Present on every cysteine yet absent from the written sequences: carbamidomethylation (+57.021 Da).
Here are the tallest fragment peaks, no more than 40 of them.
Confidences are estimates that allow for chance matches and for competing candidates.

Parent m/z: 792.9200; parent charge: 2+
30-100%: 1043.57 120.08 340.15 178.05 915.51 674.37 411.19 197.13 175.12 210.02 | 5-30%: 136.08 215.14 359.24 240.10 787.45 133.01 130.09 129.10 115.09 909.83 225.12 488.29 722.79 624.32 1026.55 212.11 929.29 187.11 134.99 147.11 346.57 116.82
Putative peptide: ELDALQQIWEIAR
Assignment confidence: near certain
Next best: none found
Monoisotopic mass: 1583.8308 Da
Matched intensity: 50%
Bonds covered: 7 of 12
From protein: Dynein axonemal heavy chain 2 (DNAH2, Q9P225)
Location: 1226-1238
Organism: Homo sapiens
Residues whose order the peaks leave open: E1-L5, I11-A12
Peak annotations: {"175.12": "y1", "359.24": "y3", "488.29": "y4", "674.37": "y5", "787.45": "y6", "915.51": "y7", "1043.57": "y8", "1026.55": "y8-NH3", "225.12": "b2-H2O", "340.15": "b3-H2O", "411.19": "b4-H2O", "215.14": "a2"}

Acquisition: This one is from Homo sapiens. Conditions of this sample: material: ejaculated spermatozoa. Protease: trypsin. The spectra were recorded with HCD fragmentation.